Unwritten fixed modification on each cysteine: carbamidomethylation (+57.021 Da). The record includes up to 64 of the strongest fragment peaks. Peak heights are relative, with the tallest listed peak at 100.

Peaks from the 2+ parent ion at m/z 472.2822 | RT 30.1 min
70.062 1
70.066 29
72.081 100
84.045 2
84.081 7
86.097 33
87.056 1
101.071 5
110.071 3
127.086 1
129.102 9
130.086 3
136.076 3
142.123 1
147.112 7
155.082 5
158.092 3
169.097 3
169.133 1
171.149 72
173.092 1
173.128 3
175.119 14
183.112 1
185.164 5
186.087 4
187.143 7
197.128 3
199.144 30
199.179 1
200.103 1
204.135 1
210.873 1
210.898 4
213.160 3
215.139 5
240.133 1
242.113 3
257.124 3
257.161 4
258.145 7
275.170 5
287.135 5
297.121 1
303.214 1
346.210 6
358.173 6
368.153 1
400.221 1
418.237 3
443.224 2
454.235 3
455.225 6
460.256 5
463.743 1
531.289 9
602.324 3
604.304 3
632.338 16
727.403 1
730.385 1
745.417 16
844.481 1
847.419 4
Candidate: VVLTANAQK [0.99]
Theoretical neutral mass: 942.5498 Da
Precursor error: +0.0 ppm
Bond coverage: 8 of 8
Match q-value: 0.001
Observed mass: 942.550 Da
Marked peaks: 72.08 Imm-V; 84.05 Imm-Q-NH3; 84.08 Imm-K-NH3; 86.10 Imm-L/I; 87.06 Imm-N; 101.07 Imm-Q; 129.10 y1-H2O; 130.09 y1-NH3; 147.11 y1; 155.08 internal TA-H2O; 158.09 internal AN-CO; 171.15 a2; 173.09 internal TA; 185.16 internal VL-CO; 186.09 internal AN; 187.14 internal LT-CO; 197.13 internal LT-H2O; 199.14 b2; 200.10 internal AQ; 213.16 internal VL; 215.14 internal LT; 257.12 internal ANA; 257.16 y2-H2O; 258.15 y2-NH3; 275.17 y2; 287.14 internal TAN; 346.21 y3; 358.17 internal TANA; 400.22 internal LTAN; 443.22 y4-NH3; 460.26 y4; 531.29 y5; 632.34 y6; 727.40 y7-H2O; 745.42 y7; 844.48 y8

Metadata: Sample conditions: organism: human gut metagenome; material: feces. Digestion enzyme: trypsin. Spectra from Q Exactive HF.